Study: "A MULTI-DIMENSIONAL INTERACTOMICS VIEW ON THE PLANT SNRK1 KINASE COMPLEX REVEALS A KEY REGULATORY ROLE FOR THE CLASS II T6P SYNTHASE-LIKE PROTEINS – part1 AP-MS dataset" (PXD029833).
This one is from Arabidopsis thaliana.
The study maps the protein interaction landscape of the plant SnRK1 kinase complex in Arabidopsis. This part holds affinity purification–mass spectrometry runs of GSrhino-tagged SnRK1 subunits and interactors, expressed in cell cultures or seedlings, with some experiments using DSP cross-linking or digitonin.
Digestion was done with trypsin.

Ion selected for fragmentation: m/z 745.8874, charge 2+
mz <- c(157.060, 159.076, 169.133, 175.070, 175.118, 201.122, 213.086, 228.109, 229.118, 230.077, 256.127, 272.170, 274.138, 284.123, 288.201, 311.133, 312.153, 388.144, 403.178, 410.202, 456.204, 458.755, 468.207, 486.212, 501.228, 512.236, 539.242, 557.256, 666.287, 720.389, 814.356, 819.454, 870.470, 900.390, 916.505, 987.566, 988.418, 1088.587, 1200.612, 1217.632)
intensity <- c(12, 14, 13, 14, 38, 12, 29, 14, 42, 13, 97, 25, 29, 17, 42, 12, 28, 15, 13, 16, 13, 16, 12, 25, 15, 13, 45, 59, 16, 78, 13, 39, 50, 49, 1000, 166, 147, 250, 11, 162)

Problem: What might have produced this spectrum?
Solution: SSVETAPVTTTEIR
Posterior probability: 0.99

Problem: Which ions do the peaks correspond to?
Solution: 916.505 y8; 1088.587 y10; 1217.632 y11; 256.127 b3-H2O; 720.389 y6; 557.256 b6-H2O; 229.118 internal-VE; 288.201 y2; 819.454 y7; 175.118 y1; 274.138 b3; 486.212 b5-H2O; 458.755 y8^2; 175.070 b2; 403.178 b4; 201.122 internal-VT; 157.060 b2-H2O; 1200.612 y11-NH3
Probably co-isolated: SADNISSFTSTDDK (2+), giving 159.076 b2; 388.144 b4; 501.228 b5; 666.287 y6; 900.390 y8